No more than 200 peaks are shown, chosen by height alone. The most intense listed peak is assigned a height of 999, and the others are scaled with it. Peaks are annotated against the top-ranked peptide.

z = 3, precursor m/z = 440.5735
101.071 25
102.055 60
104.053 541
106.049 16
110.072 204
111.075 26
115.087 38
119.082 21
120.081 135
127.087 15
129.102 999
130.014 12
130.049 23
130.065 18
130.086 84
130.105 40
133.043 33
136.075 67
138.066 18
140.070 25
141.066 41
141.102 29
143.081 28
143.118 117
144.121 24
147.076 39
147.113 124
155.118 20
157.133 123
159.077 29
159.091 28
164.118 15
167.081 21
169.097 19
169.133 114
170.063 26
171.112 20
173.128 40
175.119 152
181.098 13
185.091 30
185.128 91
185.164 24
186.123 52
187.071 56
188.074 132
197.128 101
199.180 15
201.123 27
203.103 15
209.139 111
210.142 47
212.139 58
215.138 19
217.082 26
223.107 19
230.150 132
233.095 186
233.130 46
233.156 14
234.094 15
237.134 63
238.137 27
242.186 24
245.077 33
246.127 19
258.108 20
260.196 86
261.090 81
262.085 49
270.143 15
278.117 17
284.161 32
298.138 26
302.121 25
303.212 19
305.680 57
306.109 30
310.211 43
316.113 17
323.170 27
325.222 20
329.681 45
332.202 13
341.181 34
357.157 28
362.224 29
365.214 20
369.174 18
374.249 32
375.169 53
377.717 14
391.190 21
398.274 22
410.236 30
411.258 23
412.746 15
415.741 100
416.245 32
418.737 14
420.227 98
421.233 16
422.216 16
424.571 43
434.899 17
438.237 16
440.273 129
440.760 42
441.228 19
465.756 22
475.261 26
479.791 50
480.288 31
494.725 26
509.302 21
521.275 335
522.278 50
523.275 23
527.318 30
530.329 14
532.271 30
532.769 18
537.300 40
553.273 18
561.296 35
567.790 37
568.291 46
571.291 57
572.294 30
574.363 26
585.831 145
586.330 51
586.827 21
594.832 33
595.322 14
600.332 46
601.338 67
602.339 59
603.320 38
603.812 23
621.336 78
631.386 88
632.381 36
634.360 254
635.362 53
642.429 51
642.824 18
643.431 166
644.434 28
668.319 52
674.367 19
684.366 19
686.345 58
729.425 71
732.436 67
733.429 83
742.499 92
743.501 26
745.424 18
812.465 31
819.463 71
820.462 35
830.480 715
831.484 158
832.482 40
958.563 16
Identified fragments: 147.113: y1; 260.196: y2; 420.227: y3; 521.275: y4; 634.360: y5; 733.429: y6; 830.480: y7; 415.741: y7(2+); 479.791: y8(2+); 594.832: y10(2+); 261.090: b2; 129.102: y1-18; 130.086: y1-17; 242.186: y2-18; 812.465: y7-18; 585.831: y10-18(2+); 233.095: a2; 434.899: prec-17(3+); 310.211: int PVI; 325.222: int KPV; 357.157: int ITC(cam)-18; 375.169: int ITC(cam); 411.258: int PVIT; 571.291: int PVITC(cam); 102.055: E immonium; 104.053: M immonium; 133.043: C(cam) immonium; 416.245: y7(2+)+i; 421.233: y3+i; 480.288: y8(2+)+i; 522.278: y4+i; 572.294: int PVITC(cam)+i; 586.330: y10-18(2+)+i; 586.827: y10-18(2+)+2i; 635.362: y5+i; 831.484: y7+i; 832.482: y7+2i
Peptide candidates:
* METKPVITC(cam)LK, probability 0.99
PTMs: carbamidomethylation on C9; Calculated mass: 1318.6989 Da; Precursor mass error: -0.2 ppm; Cleavages seen: 10 of 10

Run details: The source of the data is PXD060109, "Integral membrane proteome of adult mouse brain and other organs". Source organism: Mus musculus. The sample: genotype: wild type; material: forebrain; extract: integral membrane fraction (carbonate-extracted); time: adult. The proteins were cleaved with trypsin.